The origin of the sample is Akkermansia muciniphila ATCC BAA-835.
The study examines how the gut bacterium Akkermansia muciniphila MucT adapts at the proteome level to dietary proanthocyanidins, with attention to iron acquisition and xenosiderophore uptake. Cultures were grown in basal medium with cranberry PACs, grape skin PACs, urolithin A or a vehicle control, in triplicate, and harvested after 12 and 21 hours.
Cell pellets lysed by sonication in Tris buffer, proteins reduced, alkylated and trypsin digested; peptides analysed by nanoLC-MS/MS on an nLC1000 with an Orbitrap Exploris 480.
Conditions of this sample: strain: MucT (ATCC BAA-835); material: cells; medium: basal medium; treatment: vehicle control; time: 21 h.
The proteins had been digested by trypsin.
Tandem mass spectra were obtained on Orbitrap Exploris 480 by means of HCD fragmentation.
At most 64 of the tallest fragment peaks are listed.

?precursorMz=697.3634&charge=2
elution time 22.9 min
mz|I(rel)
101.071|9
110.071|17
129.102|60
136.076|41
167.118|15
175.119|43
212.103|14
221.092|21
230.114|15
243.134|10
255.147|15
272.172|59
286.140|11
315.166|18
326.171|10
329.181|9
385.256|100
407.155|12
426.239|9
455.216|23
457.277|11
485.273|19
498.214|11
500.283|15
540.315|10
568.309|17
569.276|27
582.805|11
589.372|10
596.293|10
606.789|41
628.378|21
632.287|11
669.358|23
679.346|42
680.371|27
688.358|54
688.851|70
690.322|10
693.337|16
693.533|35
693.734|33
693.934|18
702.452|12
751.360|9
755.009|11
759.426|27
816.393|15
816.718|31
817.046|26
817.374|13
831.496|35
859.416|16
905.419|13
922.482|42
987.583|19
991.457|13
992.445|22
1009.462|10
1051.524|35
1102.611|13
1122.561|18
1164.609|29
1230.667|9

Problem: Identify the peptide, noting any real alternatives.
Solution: QTLEYMKDPIR
Est. probability: 0.98
Alternatives: none in contention

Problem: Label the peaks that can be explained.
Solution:
y3	385.26
parent-NH3^2+	688.85
parent-H2O^2+	688.36
y1	175.12
y7	922.48
Y immonium	136.08
y8	1051.52
y9	1164.61
y6	759.43
b4-NH3	455.22
b8-NH3	992.45
y5	628.38
y4	500.28
b2	230.11
b2-H2O	212.10
b8-H2O	991.46
y9^2+	582.81
b3-NH3	326.17
b8	1009.46
internal LE	243.13
a1	101.07

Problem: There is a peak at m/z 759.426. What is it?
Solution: At m/z 759.426 the ion is y6, which denotes the last 6 residues (MKDPIR), charge 1+.

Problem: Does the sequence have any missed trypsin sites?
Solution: 1 left uncut: after K7.